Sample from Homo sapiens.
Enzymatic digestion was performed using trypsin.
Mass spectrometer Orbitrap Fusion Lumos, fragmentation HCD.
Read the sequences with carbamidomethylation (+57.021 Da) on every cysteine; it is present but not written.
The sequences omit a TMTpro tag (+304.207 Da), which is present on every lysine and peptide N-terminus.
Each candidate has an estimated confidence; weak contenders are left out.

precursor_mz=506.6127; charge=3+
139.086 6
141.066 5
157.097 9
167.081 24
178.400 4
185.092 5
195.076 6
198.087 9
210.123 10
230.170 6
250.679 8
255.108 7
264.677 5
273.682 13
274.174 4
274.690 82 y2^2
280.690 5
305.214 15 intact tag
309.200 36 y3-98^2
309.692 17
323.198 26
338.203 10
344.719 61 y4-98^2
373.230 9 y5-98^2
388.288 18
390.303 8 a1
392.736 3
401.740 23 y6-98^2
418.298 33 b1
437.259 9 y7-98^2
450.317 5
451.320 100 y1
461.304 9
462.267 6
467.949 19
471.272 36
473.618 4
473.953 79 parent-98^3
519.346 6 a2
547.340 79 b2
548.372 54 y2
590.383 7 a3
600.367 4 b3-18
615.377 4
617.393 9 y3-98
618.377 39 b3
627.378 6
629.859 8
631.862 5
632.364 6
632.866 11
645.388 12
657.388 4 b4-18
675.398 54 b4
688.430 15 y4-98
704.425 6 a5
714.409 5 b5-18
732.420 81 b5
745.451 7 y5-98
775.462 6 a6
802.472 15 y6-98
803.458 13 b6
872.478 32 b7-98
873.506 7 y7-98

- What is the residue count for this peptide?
  Length: 9 residues.

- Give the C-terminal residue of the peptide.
  K = lysine.

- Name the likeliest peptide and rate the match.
  LEAGGAS(ph)PK (confidence 0.99)